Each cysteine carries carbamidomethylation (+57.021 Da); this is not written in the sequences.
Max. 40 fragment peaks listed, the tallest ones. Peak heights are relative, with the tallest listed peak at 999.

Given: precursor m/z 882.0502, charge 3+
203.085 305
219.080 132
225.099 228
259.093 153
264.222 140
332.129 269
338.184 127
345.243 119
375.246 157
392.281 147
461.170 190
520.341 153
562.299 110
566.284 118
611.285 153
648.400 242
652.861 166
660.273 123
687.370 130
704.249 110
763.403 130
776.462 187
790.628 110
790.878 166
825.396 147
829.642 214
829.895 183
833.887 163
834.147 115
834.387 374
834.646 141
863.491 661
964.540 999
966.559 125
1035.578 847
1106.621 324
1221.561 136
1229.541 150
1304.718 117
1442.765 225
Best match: M(+15.99)AEESSSSSSSSS(+79.97)PTAATSQQQQLK(+4.03) (55%); alternatively M(+15.99)AEES(+79.97)SSSSSSSSPTAATSQQQQLK(+4.03) (5%); alternatively M(+15.99)AEESS(+79.97)SSSSSSSPTAATSQQQQLK(+4.03) (5%); alternatively M(+15.99)AEESSS(+79.97)SSSSSSPTAATSQQQQLK(+4.03) (5%)
Observed mass: 2643.129 Da
Annotated peaks (first sequence):
- 964.540: y8
- 1035.578: y9
- 863.491: y7
- 1106.621: y10
- 648.400: y5
- 776.462: y6
- 652.861: y12²⁺
- 259.093: int EE
- 520.341: y4
- 392.281: y3
- 264.222: y2
- 219.080: b2
- 687.370: y13-H3PO4²⁺
- 1304.718: y12

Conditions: Derived from Homo sapiens. Recorded for this sample: strain: Jurkat (CD22BBz CAR clone) co-incubated with NALM6; material: cells; time: 15 min co-incubation; extract: phosphopeptides (TiO2 and Fe-NTA enrichment); fraction: high pH fraction 6. Cleaved with trypsin. Which instrument and fragmentation? Q Exactive HF-X and HCD.